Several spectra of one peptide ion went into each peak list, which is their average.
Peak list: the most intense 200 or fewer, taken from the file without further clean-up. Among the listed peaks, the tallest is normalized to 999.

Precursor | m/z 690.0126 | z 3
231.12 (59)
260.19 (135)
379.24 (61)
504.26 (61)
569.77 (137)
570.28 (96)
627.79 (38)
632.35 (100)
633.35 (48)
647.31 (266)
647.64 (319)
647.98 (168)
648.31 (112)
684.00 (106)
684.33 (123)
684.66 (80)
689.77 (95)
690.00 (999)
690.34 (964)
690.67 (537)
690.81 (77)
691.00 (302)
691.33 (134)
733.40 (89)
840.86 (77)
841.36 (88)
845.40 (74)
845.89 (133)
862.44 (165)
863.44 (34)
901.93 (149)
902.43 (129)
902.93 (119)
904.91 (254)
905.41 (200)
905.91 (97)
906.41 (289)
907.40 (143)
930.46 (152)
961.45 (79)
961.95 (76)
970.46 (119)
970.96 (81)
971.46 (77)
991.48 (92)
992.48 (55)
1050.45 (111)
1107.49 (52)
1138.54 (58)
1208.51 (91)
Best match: KHLTSTFDFEETKEDIK (confidence 99%)
Monoisotopic mass: 2067.0161 Da
Intensity explained: 85%
Bonds covered: 11 of 16
Source protein: Probable bifunctional methylthioribulose-1-phosphate dehydratase/enolase-phosphatase E1 (B4G0F3)
Residues whose order the peaks leave open: T4-D8, E14-D15
Peaks accounted for: 260.19 -> y2 | 379.24 -> b3 | 504.26 -> y4 | 569.77 -> y9²⁺ | 570.28 -> y9²⁺ iso1 | 632.35 -> y5 | 633.35 -> y5 iso1 | 647.31 -> y16³⁺ | 647.64 -> y16³⁺ iso1 | 647.98 -> y16³⁺ iso2 | 648.31 -> y16³⁺ iso3 | 684.00 -> precursor-H2O³⁺ | 684.33 -> precursor-H2O³⁺ iso1 | 684.66 -> precursor-H2O³⁺ iso2 | 690.00 -> precursor³⁺ | 690.34 -> precursor³⁺ iso1 | 690.67 -> precursor³⁺ iso2 | 691.00 -> precursor³⁺ iso3 | 733.40 -> y6 | 845.40 -> y14²⁺ | 845.89 -> y14²⁺ iso1 | 862.44 -> y7 | 863.44 -> y7 iso1 | 901.93 -> y15²⁺ | 902.43 -> y15²⁺ iso1 | 902.93 -> y15²⁺ iso2 | 904.91 -> b15²⁺ | 905.41 -> b15²⁺ iso1 | 905.91 -> b15²⁺ iso2 | 930.46 -> b8 | 961.45 -> b16²⁺ | 961.95 -> b16²⁺ iso1 | 970.46 -> y16²⁺ | 970.96 -> y16²⁺ iso1 | 971.46 -> y16²⁺ iso2 | 991.48 -> y8 | 992.48 -> y8 iso1 | 1138.54 -> y9

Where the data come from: The sample analysed here came from Zea mays. Precursor fragmentation: CID.